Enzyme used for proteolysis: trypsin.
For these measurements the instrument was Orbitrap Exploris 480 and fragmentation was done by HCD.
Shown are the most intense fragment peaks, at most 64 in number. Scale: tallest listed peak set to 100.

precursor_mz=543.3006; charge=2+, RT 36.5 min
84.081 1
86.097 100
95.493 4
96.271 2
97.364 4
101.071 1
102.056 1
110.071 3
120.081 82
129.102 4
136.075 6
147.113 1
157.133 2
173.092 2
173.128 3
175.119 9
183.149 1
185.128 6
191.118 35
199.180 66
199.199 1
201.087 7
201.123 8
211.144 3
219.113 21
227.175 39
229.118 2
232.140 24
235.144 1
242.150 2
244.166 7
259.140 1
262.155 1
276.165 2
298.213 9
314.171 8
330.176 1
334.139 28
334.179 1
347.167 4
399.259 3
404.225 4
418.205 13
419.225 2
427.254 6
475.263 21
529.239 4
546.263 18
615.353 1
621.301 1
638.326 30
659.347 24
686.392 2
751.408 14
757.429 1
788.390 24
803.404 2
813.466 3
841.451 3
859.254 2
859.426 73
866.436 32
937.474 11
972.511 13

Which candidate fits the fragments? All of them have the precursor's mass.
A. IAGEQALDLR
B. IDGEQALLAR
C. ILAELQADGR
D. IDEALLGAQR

Pick C, ILAELQADGR. Number of matched b and y ions: 4 for A, 3 for B, 13 for C and 3 for D.

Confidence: 99%
Annotation: imm(L/I) = 86.097; y8 = 859.426; a2 = 199.180; b2 = 227.175; y6 = 659.347; y2 = 232.140; y7 = 788.390; y5 = 546.263; y9 = 972.511; y4 = 418.205; b3 = 298.213; y1 = 175.119; internal LAE = 314.171; internal AE = 201.087; b4 = 427.254; internal LA = 185.128; y5-NH3 = 529.239; y3 = 347.167; a4 = 399.259; internal LQ = 242.150; internal AE-CO = 173.092; internal LA-CO = 157.133; imm(E) = 102.056; y6++ = 330.176; imm(Q) = 101.071
Probable co-eluting peptide: FADLYAQTR (2+, m/z 542.78): b2 = 219.113; y2 = 276.165; b3 = 334.139; y3 = 404.225; y4 = 475.263; y5 = 638.326; y6 = 751.408; y7 = 866.436; y8 = 937.474